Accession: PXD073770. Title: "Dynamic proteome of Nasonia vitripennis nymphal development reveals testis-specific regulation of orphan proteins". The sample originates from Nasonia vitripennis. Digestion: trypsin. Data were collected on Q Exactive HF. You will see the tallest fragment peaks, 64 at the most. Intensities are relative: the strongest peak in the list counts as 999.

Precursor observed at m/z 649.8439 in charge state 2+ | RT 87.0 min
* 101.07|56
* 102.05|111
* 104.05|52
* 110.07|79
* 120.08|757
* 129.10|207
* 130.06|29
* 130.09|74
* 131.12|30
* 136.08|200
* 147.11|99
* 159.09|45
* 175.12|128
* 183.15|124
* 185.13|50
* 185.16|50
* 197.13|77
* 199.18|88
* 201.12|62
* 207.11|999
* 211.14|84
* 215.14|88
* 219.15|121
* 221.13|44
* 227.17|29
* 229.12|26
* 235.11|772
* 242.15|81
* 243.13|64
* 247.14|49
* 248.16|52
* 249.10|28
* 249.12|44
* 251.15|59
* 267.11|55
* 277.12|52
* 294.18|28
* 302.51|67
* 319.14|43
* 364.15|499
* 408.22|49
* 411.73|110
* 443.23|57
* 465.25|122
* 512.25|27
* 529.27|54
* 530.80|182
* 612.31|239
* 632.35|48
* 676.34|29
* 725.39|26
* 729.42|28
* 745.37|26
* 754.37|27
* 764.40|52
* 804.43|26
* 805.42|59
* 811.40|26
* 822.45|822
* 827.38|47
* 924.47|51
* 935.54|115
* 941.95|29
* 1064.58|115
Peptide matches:
1. SFELPIFGNFK (99%)
Formula: C64H91N13O16; Calculated mass: 1297.6707 Da; Precursor mass error: +2.0 ppm; Bond coverage: 9 of 10; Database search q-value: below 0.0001; Observed mass: 1297.673 Da
Marked peaks: {"E immonium": 102.05, "F immonium": 120.08, "y1-H2O": 129.10, "y1-NH3": 130.09, "y1": 147.11, "internal-LP-CO": 183.15, "a2": 207.11, "internal-LP": 211.14, "internal-EL-CO": 215.14, "b2": 235.11, "internal-EL": 243.13, "internal-FE-CO": 249.12, "internal-FE": 277.12, "y2": 294.18, "internal-FGN": 319.14, "b3": 364.15, "y3": 408.22, "y7++": 411.73, "y4": 465.25, "internal-PIFGN": 529.27, "y5": 612.31, "internal-PIFGNF": 676.34, "y6": 725.39, "y7-NH3": 805.42, "y7": 822.45, "y8": 935.54, "y9": 1064.58}